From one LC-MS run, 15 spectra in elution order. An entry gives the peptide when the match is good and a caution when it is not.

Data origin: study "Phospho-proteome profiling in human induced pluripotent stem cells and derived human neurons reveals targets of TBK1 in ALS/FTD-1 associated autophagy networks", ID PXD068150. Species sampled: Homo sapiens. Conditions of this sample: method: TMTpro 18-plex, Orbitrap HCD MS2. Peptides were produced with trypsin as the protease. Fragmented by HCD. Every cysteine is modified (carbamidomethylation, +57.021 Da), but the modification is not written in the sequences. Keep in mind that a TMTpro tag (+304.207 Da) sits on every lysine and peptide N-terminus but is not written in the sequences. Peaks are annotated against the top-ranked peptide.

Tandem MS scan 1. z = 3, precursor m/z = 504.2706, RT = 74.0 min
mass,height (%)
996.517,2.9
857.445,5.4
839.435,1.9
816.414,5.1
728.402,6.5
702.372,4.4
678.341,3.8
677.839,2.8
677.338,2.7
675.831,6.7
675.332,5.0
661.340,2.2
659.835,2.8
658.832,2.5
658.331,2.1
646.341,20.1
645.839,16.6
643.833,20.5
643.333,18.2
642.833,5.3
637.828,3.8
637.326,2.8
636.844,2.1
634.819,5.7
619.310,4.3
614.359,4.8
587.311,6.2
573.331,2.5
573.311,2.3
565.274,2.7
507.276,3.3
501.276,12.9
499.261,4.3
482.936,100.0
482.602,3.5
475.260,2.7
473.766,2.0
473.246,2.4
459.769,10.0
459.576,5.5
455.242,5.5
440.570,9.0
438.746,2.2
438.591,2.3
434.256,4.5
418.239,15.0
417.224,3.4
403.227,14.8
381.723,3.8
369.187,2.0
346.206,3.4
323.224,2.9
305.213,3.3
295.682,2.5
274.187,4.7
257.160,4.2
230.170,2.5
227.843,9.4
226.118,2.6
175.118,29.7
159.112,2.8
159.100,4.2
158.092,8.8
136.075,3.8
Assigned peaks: 158.092 (y1-NH3); 175.118 (y1); 257.160 (y2-NH3); 274.187 (y2); 295.682 (b2^2); 305.213 (whole tag); 417.224 (b4^2); 418.239 (y4); 434.256 (b1); 473.766 (b5^2); 482.936 (precursor-CH4SO^3); 501.276 (y5-CH4SO); 565.274 (y5); 573.331 (b2-NH3); 614.359 (y6-CH4SO); 619.310 (b8^2); 659.835 (b9-H2O^2); 702.372 (b3-NH3); 728.402 (y7-CH4SO); 816.414 (b4-NH3); 857.445 (y8-CH4SO)
Sequence: ERENLM[+15.9949]GSVR
Certainty: very strong
Other candidates: none in contention

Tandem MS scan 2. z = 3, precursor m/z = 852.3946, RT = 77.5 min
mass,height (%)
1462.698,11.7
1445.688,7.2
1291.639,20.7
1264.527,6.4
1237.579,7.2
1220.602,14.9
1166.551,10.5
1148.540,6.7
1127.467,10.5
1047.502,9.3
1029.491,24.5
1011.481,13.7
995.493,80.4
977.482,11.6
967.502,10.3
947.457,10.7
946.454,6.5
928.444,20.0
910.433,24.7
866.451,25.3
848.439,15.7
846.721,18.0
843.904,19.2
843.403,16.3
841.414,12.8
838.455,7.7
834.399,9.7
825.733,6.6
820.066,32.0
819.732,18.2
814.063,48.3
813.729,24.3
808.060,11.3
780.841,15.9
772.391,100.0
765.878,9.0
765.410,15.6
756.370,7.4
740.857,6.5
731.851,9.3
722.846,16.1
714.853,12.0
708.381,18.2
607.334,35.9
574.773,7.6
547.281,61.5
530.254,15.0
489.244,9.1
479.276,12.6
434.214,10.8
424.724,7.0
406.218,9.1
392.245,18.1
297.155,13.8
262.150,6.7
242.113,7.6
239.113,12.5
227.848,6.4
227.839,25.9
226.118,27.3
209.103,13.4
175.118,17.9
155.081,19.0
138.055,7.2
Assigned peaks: 155.081 (internal PG); 175.118 (y1); 209.103 (internal AH); 226.118 (internal PQ); 239.113 (internal HT); 262.150 (y2); 297.155 (internal PGAA); 392.245 (b1); 434.214 (internal PGAAH); 479.276 (b2); 530.254 (y5-NH3); 547.281 (y5); 607.334 (b3); 708.381 (b4); 714.853 (b12^2); 731.851 (y15-H3PO4^2); 756.370 (b13-H2O^2); 765.410 (b5); 772.391 (y7); 780.841 (y15^2); 819.732 (precursor-H3PO4^3); 820.066 (precursor-H3PO4^3+i); 838.455 (a6); 841.414 (y8-H3PO4); 843.403 (b15-H3PO4^2); 843.904 (b15-H3PO4^2+i); 846.721 (precursor-NH3^3); 848.439 (b6-H2O); 866.451 (b6); 928.444 (y9-H3PO4); 967.502 (a7); 977.482 (b7-H2O); 995.493 (b7); 1029.491 (y10-H3PO4); 1127.467 (y10); 1166.551 (y11-H3PO4); 1220.602 (b10); 1237.579 (y12-H3PO4); 1264.527 (y11); 1291.639 (b11); 1462.698 (y15-H3PO4)
Sequence: SSQTGTEPGAAHTSS[+79.9663]PQPSTSR
Certainty: strong
Other candidates: none in contention

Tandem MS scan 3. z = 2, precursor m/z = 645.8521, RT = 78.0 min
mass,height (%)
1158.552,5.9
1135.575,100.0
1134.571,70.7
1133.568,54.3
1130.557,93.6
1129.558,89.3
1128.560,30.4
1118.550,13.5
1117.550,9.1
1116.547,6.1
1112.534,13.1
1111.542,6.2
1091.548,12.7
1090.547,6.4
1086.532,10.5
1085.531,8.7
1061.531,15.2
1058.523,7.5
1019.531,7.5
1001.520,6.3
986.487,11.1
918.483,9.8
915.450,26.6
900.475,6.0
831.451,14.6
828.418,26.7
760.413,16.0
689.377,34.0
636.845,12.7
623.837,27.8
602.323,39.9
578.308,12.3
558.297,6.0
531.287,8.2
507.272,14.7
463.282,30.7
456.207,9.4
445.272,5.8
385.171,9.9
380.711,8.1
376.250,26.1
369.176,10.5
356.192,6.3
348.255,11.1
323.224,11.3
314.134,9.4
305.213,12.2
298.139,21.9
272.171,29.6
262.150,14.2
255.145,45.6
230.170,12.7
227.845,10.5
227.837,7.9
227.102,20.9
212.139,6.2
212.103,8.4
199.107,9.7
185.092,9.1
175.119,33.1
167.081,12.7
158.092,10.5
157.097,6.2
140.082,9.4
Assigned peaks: 158.092 (y1-NH3); 175.119 (y1); 255.145 (y2-NH3); 272.171 (y2); 298.139 (internal PEA); 305.213 (whole tag); 314.134 (internal SPE); 348.255 (a1); 356.192 (y3-NH3); 369.176 (internal PEAA); 376.250 (b1); 385.171 (internal SPEA); 445.272 (b2-H2O); 456.207 (internal PEAAS); 463.282 (b2); 531.287 (y5); 602.323 (y6); 636.845 (precursor-H2O^2); 689.377 (b4); 760.413 (b5); 828.418 (y8); 831.451 (b6); 900.475 (b7-H2O); 915.450 (y9); 918.483 (b7); 1001.520 (b8-H2O); 1019.531 (b8)
Sequence: ASPEAASTPR
Certainty: very strong
Other candidates: none in contention

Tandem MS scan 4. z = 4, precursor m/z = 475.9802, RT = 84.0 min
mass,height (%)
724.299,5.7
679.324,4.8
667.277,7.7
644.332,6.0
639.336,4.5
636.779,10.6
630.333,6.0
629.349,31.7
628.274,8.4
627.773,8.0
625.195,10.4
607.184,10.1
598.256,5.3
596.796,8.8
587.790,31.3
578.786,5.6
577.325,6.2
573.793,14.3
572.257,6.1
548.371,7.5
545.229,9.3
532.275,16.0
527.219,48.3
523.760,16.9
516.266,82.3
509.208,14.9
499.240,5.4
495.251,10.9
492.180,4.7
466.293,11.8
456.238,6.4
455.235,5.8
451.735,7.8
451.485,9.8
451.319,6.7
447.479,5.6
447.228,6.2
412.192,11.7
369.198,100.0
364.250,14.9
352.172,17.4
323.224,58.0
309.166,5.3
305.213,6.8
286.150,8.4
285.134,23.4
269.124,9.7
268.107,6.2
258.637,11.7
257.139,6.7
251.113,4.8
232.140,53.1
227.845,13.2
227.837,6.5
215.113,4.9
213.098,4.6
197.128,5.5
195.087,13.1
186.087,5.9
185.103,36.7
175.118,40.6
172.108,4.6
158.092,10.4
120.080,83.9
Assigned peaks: 120.080 (Imm-F); 158.092 (y1-NH3); 175.118 (y1); 185.103 (y3^2); 186.087 (internal GQ); 195.087 (internal HG); 215.113 (y2-NH3); 232.140 (y2); 257.139 (internal FH-CO); 258.637 (y4^2); 285.134 (internal FH); 305.213 (whole tag); 352.172 (y3-NH3); 369.198 (y3); 451.485 (precursor-H3PO4^4); 451.735 (b6-H3PO4^2); 495.251 (b7-H3PO4^2); 499.240 (y4-NH3); 516.266 (y4); 523.760 (b8-H3PO4^2); 587.790 (b9-H3PO4^2); 629.349 (y5); 636.779 (b9^2); 644.332 (b10-H3PO4^2)
Sequence: ERGS[+79.9663]DASGQLFHGR
Certainty: strong
Other candidates: ERGSDAS[+79.9663]GQLFHGR (very weak)
Same sequence; the site is what is uncertain.

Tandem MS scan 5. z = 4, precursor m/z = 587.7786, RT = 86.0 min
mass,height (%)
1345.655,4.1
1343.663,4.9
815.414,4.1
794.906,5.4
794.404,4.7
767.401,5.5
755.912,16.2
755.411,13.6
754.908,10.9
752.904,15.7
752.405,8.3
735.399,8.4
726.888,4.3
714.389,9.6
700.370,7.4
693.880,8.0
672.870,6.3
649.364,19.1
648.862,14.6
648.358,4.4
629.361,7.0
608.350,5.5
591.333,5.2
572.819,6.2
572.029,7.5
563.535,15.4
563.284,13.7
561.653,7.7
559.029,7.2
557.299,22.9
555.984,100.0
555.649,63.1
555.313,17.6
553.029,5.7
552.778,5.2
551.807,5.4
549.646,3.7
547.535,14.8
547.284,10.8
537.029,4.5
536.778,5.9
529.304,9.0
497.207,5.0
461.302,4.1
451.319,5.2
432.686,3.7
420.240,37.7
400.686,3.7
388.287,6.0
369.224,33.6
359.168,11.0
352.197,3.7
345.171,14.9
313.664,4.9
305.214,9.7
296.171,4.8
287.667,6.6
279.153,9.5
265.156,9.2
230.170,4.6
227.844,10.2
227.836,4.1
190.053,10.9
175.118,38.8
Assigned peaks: 175.118 (y1); 279.153 (b2^2); 296.171 (y4^2); 305.214 (whole tag); 359.168 (b3^2); 420.240 (b1); 432.686 (b4^2); 497.207 (b5^2); 529.304 (a2); 557.299 (b2); 563.284 (precursor-H3PO4^4); 563.535 (precursor-H3PO4^4+i); 572.819 (y9-H3PO4^2); 591.333 (y4); 629.361 (y10-H3PO4^2); 693.880 (y11-H3PO4^2); 767.401 (y12-H3PO4^2)
Sequence: DHCM[+15.9949]EITIRNS[+79.9663]PYRR
Certainty: strong
Other candidates: DHCM[+15.9949]EIT[+79.9663]IRNSPYRR (very weak)
Same sequence; the site is what is uncertain.

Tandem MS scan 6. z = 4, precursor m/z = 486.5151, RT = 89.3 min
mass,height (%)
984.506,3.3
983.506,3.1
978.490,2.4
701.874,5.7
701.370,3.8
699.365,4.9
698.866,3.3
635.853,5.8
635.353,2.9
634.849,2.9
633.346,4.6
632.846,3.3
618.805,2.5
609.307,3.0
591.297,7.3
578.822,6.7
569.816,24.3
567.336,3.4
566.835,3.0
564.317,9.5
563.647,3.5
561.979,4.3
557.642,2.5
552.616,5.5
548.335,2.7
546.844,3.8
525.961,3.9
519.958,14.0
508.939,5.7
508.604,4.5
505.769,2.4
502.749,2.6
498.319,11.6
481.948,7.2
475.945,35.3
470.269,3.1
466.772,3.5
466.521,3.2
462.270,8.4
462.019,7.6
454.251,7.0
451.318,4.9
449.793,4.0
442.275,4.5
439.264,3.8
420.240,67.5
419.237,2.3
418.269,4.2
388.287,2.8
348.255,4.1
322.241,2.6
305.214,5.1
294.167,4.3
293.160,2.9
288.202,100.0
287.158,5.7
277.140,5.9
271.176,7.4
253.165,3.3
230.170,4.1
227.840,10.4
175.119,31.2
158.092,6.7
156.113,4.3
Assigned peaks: 158.092 (y1-NH3); 175.119 (y1); 271.176 (y2-NH3); 288.202 (y2); 294.167 (internal HR); 305.214 (whole tag); 418.269 (y4^2); 420.240 (b1); 462.019 (precursor-H3PO4^4); 462.270 (precursor-H3PO4^4+i); 466.772 (y5-H2O^2); 505.769 (b6-H3PO4^2); 508.604 (y9^3); 508.939 (y9^3+i); 548.335 (internal DK); 552.616 (b8^3); 566.835 (y7-H3PO4^2); 567.336 (y7-H3PO4^2+i)
Sequence: DHRLS[+79.9663]DKDLR
Certainty: very strong
Other candidates: none in contention

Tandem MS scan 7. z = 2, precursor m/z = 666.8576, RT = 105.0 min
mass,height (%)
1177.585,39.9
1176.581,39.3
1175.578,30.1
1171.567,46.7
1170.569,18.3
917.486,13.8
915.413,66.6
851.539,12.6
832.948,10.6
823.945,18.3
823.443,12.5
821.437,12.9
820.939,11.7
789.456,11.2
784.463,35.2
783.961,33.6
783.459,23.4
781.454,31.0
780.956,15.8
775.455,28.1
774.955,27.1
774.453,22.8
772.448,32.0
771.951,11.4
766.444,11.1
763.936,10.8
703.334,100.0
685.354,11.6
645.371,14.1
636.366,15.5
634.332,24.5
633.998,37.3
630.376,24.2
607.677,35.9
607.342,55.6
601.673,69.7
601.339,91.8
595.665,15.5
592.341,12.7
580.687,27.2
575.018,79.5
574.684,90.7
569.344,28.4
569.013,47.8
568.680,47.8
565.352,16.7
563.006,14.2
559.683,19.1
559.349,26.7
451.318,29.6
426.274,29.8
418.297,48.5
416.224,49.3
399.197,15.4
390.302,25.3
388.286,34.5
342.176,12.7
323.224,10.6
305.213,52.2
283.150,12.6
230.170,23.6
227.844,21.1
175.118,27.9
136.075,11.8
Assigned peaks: 175.118 (y1); 305.213 (whole tag); 342.176 (y3-NH3); 390.302 (a1); 399.197 (y4-NH3); 416.224 (y4); 418.297 (b1); 630.376 (b3); 703.334 (y7); 915.413 (y9); 917.486 (b6)
Sequence: LPDTGEGPSR
Certainty: strong
Other candidates: none in contention

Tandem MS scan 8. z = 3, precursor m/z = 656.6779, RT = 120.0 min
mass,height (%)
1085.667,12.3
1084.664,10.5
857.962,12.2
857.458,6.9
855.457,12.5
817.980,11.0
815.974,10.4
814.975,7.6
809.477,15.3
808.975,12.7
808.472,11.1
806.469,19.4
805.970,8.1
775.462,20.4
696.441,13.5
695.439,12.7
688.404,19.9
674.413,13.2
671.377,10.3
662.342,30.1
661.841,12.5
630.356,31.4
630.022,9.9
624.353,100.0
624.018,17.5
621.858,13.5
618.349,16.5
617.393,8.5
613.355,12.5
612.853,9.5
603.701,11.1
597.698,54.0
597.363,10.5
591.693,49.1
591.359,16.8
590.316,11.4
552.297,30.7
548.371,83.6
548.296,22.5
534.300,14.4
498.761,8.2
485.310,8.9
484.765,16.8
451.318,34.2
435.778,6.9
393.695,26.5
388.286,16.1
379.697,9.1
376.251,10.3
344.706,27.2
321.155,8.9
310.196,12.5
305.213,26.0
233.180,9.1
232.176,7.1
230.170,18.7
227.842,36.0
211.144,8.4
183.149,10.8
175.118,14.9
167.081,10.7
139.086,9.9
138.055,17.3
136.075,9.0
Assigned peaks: 305.213 (whole tag); 310.196 (b3^2); 344.706 (b4-H3PO4^2); 376.251 (b1); 393.695 (b4^2); 451.318 (y1); 498.761 (b6^2); 548.296 (b7^2); 548.371 (y2); 617.393 (y3-H3PO4); 624.018 (precursor-H3PO4^3); 661.841 (b10-H3PO4^2); 674.413 (y4-H3PO4); 688.404 (b4-H3PO4); 775.462 (y5-H3PO4); 1084.664 (y8-H3PO4); 1085.667 (y8-H3PO4+i)
Sequence: ASRS[+79.9663]PLVTGS[+79.9663]PK
Certainty: strong
Other candidates: none in contention

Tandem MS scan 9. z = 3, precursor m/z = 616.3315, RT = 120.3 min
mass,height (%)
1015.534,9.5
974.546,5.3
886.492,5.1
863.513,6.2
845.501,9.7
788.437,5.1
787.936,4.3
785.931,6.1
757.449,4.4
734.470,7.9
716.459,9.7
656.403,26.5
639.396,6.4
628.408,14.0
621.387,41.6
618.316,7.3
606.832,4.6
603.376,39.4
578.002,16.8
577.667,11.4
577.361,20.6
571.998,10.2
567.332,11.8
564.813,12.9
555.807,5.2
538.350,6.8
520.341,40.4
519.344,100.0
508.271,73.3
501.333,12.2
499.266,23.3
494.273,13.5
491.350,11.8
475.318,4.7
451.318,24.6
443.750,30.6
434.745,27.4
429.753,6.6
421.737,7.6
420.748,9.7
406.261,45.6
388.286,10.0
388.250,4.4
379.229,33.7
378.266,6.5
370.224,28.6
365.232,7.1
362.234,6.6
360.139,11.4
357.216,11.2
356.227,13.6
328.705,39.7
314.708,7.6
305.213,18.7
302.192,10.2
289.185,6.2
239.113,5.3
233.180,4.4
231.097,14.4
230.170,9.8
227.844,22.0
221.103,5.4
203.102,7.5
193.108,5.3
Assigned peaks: 203.102 (internal TE-CO); 221.103 (internal HT-H2O); 231.097 (internal TE); 239.113 (internal HT); 305.213 (whole tag); 328.705 (b3^2); 360.139 (internal TEE); 370.224 (b4-H2O^2); 378.266 (a1); 379.229 (b4^2); 406.261 (b1); 434.745 (b5-H2O^2); 443.750 (b5^2); 451.318 (y1); 491.350 (a2); 499.266 (b6-H2O^2); 501.333 (b2-H2O); 508.271 (b6^2); 519.344 (b2); 520.341 (y2-H3PO4); 555.807 (b7-H2O^2); 564.813 (b7^2); 618.316 (y2); 621.387 (y3-H3PO4); 628.408 (a3); 656.403 (b3); 734.470 (y4-H3PO4); 757.449 (b4); 863.513 (y5-H3PO4); 886.492 (b5); 1015.534 (b6)
Sequence: TLHTEELTS[+79.9663]K
Certainty: strong
Other candidates: none in contention

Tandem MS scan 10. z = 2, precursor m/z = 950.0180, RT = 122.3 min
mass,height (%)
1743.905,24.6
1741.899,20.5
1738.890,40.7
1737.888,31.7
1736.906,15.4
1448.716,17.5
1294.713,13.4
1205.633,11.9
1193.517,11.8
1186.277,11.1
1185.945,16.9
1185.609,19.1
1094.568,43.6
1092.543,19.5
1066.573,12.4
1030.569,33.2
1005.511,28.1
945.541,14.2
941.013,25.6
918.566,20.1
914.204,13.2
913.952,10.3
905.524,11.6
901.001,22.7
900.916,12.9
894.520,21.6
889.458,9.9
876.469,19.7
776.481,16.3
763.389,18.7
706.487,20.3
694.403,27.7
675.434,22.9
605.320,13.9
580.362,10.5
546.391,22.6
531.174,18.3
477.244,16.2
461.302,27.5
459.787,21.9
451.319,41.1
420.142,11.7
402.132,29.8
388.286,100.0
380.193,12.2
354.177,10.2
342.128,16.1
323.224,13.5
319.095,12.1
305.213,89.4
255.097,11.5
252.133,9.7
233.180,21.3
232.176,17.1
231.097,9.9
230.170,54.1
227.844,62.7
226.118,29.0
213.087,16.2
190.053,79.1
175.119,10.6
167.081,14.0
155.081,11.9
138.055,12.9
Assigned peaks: 305.213 (whole tag); 451.319 (y1); 580.362 (y2); 605.320 (b3); 694.403 (y3); 763.389 (b5); 876.469 (b6); 894.520 (y5); 941.013 (precursor-H2O^2); 1005.511 (b7); 1092.543 (b8); 1205.633 (b9); 1294.713 (y9); 1448.716 (b11)
Sequence: GNEGTLESINEK
Certainty: very strong
Other candidates: none in contention

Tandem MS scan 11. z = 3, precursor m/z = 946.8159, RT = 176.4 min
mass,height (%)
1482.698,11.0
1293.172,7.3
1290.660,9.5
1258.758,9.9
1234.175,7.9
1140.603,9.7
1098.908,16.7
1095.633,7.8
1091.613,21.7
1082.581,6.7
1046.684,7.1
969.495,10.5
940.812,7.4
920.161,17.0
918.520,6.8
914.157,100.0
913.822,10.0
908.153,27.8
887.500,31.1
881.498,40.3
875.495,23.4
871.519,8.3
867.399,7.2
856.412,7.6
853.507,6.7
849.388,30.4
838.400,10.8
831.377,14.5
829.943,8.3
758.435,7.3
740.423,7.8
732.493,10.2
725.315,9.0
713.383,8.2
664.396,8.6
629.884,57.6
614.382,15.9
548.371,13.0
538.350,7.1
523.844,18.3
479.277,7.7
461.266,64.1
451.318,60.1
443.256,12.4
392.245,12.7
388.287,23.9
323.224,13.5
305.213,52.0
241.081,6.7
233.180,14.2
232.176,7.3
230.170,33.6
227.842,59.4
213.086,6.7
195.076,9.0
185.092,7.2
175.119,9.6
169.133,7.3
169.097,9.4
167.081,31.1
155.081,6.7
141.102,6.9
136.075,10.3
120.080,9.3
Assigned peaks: 136.075 (Imm-Y); 167.081 (internal PS-H2O); 185.092 (internal PS); 213.086 (internal PD); 305.213 (whole tag); 392.245 (b1); 451.318 (y1); 461.266 (b2-H3PO4); 523.844 (y3^2); 614.382 (y2); 629.884 (y5^2); 664.396 (y6-H3PO4^2); 713.383 (y6^2); 725.315 (b4-H2O); 758.435 (b5-H3PO4); 829.943 (y9-H3PO4^2); 838.400 (b5-H2O); 856.412 (b5); 871.519 (b6-H3PO4); 914.157 (precursor-H3PO4^3); 940.812 (precursor-H2O^3); 969.495 (b6); 1046.684 (y3); 1082.581 (b7); 1091.613 (y14-H3PO4^2); 1140.603 (y14^2); 1258.758 (y5); 1482.698 (b11-H3PO4)
Sequence: SS[+79.9663]PSLLIESDS[+79.9663]PDKYK
Certainty: very strong
Other candidates: none in contention

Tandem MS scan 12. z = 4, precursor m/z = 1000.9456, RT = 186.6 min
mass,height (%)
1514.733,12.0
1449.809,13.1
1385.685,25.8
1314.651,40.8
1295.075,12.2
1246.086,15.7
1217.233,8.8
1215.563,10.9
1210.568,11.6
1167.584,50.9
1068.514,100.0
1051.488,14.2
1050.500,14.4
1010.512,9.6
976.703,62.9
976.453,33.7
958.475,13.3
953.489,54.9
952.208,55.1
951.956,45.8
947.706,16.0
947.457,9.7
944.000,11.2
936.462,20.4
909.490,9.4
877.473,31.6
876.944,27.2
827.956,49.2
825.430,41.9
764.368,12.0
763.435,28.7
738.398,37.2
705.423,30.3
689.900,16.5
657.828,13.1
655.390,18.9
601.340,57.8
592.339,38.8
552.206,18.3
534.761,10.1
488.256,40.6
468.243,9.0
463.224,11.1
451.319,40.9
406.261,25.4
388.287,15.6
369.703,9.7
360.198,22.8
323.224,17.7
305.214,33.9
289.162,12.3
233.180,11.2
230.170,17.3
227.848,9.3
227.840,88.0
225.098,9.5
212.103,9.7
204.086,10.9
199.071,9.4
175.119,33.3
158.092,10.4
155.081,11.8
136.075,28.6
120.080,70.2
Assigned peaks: 120.080 (Imm-F); 136.075 (Imm-Y); 158.092 (y1-NH3); 175.119 (y1); 225.098 (internal SH); 289.162 (y2); 305.214 (whole tag); 360.198 (y3); 369.703 (y6^2); 406.261 (b1); 468.243 (y8-H2O^2); 488.256 (y4); 534.761 (y9^2); 592.339 (b2); 601.340 (y5); 655.390 (b6^2); 657.828 (y11^2); 689.900 (b7-H3PO4^2); 705.423 (b3); 738.398 (y6); 763.435 (b8-H3PO4^2); 825.430 (y7); 827.956 (b9-H3PO4^2); 876.944 (b9^2); 877.473 (b5); 909.490 (b10-H3PO4^2); 936.462 (y8-NH3); 953.489 (y8); 958.475 (b10^2); 976.453 (precursor-H3PO4^4); 976.703 (precursor-H3PO4^4+i); 1050.500 (y9-H2O); 1051.488 (y9-NH3); 1068.514 (y9); 1167.584 (y10); 1295.075 (b16-H3PO4^2); 1314.651 (y11); 1385.685 (y12); 1514.733 (y13)
Sequence: TWIGDKS[+79.9663]FEYS[+79.9663]DCEEAFVDQSHLQANR
Certainty: strong
Other candidates: TWIGDKS[+79.9663]FEY[+79.9663]SDCEEAFVDQSHLQANR (very weak)
Same sequence; the site is what is uncertain.

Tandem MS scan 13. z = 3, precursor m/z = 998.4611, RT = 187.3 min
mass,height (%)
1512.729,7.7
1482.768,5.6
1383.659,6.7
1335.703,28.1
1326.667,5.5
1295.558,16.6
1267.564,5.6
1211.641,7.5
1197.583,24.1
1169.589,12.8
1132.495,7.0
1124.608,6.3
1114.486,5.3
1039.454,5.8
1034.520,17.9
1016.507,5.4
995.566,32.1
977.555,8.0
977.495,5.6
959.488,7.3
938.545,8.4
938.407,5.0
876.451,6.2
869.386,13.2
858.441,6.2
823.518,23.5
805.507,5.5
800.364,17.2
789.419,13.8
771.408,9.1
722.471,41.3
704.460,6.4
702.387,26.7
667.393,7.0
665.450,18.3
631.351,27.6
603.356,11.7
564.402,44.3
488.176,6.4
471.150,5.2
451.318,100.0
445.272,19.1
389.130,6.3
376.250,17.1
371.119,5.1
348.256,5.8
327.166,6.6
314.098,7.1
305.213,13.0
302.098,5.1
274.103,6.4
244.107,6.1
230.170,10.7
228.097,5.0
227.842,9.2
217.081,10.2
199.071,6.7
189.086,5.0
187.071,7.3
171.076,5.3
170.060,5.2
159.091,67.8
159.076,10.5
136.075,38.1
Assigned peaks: 136.075 (Imm-Y); 159.076 (internal AS); 159.091 (Imm-W); 171.076 (internal ST-H2O); 187.071 (internal GE); 189.086 (internal ST); 199.071 (internal SE-H2O); 217.081 (internal SE); 244.107 (internal WG); 274.103 (internal SEG); 302.098 (internal GED); 305.213 (whole tag); 348.256 (a1); 376.250 (b1); 389.130 (internal GEDS); 445.272 (b2-H3PO4); 451.318 (y1); 488.176 (internal WGED); 564.402 (y2); 631.351 (b3-H3PO4); 665.450 (y3); 702.387 (b4-H3PO4); 704.460 (y4-H2O); 722.471 (y4); 789.419 (b5-H3PO4); 800.364 (b4); 805.507 (y5-H2O); 823.518 (y5); 869.386 (b5-H2O); 876.451 (b6-H3PO4); 938.545 (y6); 977.495 (b7-H3PO4); 977.555 (y7-H2O); 995.566 (y7); 1034.520 (b8-H3PO4); 1114.486 (b8-H2O); 1124.608 (y8); 1132.495 (b8); 1197.583 (b9-H3PO4); 1211.641 (y9); 1267.564 (a9); 1295.558 (b9); 1326.667 (y10); 1383.659 (b10-H3PO4); 1512.729 (y12)
Sequence: AS[+79.9663]WASSTGYWGEDSEGDTGTIK
Certainty: very strong
Other candidates: none in contention

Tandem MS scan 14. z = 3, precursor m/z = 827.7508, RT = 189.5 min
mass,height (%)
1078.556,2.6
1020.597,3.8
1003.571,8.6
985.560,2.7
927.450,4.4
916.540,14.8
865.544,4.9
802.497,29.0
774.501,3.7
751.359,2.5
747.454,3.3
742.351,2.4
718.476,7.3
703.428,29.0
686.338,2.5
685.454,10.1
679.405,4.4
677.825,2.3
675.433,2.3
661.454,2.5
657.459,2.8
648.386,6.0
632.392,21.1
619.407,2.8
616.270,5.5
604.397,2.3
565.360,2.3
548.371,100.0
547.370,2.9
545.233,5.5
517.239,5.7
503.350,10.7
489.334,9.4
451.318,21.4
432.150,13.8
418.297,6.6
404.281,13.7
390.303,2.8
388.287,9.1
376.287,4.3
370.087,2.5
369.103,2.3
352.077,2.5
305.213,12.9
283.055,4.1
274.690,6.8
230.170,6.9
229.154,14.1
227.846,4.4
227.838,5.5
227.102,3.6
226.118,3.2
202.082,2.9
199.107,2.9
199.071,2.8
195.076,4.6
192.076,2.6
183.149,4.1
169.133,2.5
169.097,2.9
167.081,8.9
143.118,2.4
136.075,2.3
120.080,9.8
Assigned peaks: 120.080 (Imm-F); 202.082 (internal NS); 274.690 (y2^2); 305.213 (whole tag); 376.287 (a1); 404.281 (b1); 451.318 (y1); 503.350 (b2); 548.371 (y2); 604.397 (a3); 632.392 (b3); 661.454 (y3); 675.433 (a4); 703.428 (b4); 718.476 (y4); 774.501 (a5); 802.497 (b5); 865.544 (y5); 916.540 (b6); 985.560 (b7-H2O); 1003.571 (b7)
Sequence: VVEAVNSDS[+79.9663]DSEFGIPK
Certainty: weak
Other candidates: VVEAVNSDSDS[+79.9663]EFGIPK (weak)
Same sequence; the site is what is uncertain.

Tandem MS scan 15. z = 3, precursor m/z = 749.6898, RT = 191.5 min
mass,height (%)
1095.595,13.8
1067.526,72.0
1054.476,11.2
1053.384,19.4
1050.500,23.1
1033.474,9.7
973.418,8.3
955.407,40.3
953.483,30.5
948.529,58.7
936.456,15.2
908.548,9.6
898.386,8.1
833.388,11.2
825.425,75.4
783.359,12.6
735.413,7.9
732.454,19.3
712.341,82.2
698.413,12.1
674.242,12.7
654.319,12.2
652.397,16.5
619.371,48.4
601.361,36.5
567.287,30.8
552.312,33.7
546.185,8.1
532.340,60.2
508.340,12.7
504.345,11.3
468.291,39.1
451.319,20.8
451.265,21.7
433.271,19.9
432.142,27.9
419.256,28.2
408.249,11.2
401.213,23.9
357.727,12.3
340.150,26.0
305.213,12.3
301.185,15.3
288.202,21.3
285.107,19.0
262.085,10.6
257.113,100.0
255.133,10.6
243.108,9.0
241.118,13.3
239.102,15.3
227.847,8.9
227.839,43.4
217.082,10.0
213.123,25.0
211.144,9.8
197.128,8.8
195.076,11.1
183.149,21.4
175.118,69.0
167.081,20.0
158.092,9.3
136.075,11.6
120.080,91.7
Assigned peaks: 120.080 (Imm-F); 158.092 (y1-NH3); 175.118 (y1); 305.213 (whole tag); 401.213 (y3); 419.256 (b1); 504.345 (a2); 532.340 (b2); 567.287 (y5-H3PO4); 601.361 (b3-H2O); 619.371 (b3); 654.319 (y6-H3PO4); 732.454 (b4); 783.359 (y7-H3PO4); 898.386 (y8-H3PO4); 948.529 (b6); 955.407 (y9-H3PO4); 1053.384 (y9); 1054.476 (y10-H3PO4); 1095.595 (b7)
Sequence: NLSLTDFVGDESPS[+79.9663]PER
Certainty: strong
Other candidates: NLSLTDFVGDES[+79.9663]PSPER (very weak)
Same sequence; the site is what is uncertain.